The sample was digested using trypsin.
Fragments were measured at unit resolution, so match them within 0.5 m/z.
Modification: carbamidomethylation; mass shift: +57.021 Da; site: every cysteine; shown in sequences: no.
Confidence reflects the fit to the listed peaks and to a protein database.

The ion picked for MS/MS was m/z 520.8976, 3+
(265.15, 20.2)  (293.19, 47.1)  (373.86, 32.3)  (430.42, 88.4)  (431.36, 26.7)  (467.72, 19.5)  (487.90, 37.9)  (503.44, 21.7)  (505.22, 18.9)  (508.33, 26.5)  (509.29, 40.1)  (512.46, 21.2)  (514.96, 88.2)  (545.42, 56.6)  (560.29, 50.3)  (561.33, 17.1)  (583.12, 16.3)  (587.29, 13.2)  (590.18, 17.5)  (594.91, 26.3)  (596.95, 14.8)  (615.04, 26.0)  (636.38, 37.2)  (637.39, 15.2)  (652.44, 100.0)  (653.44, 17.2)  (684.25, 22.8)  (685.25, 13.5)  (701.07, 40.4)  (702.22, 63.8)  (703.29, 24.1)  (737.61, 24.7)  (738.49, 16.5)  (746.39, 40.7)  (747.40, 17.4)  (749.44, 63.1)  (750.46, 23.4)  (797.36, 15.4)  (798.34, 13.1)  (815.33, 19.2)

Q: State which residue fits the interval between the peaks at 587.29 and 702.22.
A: The spacing of 114.93 matches aspartate (D), whose residue mass is 115.03.

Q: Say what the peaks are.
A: y5 2+ at 373.86 | y6 2+ at 430.42 | y11 3+ at 467.72 | y7 2+ at 487.90 | precursor-H2O 3+ at 514.96 | y8 2+ at 545.42 | y4 at 560.29 | y4 isotope at 561.33 | b5 at 587.29 | y9 2+ at 594.91 | y10 2+ at 652.44 | b6-H2O at 684.25 | y11 2+ at 701.07 | b6 at 702.22 | b6 isotope at 703.29 | y5 at 746.39 | y5 isotope at 747.40 | b7-H2O at 797.36 | b7 at 815.33

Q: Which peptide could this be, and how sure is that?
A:
* CPDVDDLWEFHK	99%

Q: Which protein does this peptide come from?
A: Uncharacterized protein (A0A8W8ISU9), residues 246 to 257 (other genes whose proteins hold it: 1).